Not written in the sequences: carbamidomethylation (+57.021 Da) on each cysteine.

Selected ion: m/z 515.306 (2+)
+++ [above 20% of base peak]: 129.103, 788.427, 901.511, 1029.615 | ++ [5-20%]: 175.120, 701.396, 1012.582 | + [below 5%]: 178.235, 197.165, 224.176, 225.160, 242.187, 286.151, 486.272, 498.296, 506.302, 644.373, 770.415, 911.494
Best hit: KLSGEGLAVR
Confidence in the match: 99%
Lower-ranked matches: nothing close
Modifications: none
Intensity explained: 50%
Measured neutral mass: 1028.597 Da
Order not fixed by the main ion series: E5-V9
Explained peaks: [(788.43, "y_8"), (901.51, "y_9"), (701.40, "y_7"), (175.12, "y_1"), (506.30, "precursor-H2O^2"), (242.19, "b_2"), (225.16, "b_2-NH3"), (770.42, "y_8-H2O"), (224.18, "b_2-H2O"), (644.37, "y_6")]

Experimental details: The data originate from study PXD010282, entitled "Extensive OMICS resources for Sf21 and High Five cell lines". The study covers Spodoptera frugiperda and Trichoplusia ni. Conditions of this sample: strain: High Five; material: cells; extract: tryptic peptides, high pH reversed-phase prefractionated; method: MaxQuant Andromeda peak list, HCD FTMS. The proteins had been digested by trypsin. Charge deconvolution was applied to those fragments whose charge was readable.